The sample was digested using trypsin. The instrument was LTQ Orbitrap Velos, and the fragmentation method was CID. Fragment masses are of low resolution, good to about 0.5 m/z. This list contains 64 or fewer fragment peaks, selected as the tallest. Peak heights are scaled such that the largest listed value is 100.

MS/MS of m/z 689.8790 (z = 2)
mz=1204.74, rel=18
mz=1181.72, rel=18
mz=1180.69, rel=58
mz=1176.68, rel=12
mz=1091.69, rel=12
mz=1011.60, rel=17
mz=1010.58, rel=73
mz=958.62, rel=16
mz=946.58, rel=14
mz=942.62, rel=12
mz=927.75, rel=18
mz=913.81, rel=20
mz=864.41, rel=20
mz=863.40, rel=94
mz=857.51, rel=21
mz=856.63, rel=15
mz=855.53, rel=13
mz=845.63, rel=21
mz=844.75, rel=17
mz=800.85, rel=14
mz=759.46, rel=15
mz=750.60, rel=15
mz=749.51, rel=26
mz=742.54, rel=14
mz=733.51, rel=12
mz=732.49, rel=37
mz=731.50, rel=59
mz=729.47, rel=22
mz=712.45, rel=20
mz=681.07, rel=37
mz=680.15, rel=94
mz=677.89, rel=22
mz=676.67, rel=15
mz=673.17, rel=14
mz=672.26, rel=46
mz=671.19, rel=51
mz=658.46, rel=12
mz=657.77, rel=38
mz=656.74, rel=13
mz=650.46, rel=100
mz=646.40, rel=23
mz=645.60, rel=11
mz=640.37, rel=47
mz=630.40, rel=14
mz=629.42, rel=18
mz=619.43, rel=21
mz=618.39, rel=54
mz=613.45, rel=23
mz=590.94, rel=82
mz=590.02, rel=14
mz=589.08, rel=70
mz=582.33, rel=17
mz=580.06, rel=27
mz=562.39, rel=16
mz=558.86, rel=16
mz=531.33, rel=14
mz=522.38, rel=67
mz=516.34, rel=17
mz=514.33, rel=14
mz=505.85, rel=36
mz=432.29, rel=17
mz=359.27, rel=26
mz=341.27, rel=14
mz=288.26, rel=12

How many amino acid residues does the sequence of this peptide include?
Number of residues: 12.

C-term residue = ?
Arginine, i.e. R.

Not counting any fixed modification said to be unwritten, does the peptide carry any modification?
Yes, record oxidation on M5.

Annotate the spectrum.
650.46 = y5, 863.40 = y7, 590.94 = y10 2+, 1010.58 = y8, 522.38 = y4, 1180.69 = y10, 640.37 = y11 2+, 505.85 = y8 2+, 749.51 = y6, 359.27 = y3, 613.45 = b6-NH3, 729.47 = b7, 857.51 = b8, 864.41 = y7 iso1, 712.45 = b7-NH3, 1181.72 = y10 iso1, 1204.74 = b11, 1011.60 = y8 iso1, 432.29 = y7 2+, 516.34 = b5, 562.39 = y9 2+, 750.60 = y6 iso1, 341.27 = y3-H2O or a4, 1176.68 = a11, 1091.69 = b10, 288.26 = y2

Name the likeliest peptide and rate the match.
VVGLM[Oxidation]NVQYAIR
Estimated confidence: 0.99

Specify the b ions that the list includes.
b5, b7, b8, b10 and b11.

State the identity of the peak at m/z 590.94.
The identity of the m/z 590.94 peak is y10 2+: the last 10 residues (GLMNVQYAIR), charge 2+.

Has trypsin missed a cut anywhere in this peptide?
Count: 0.

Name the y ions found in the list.
y2, y3, y4, y5, y6, y7, y8, y9, y10 and y11.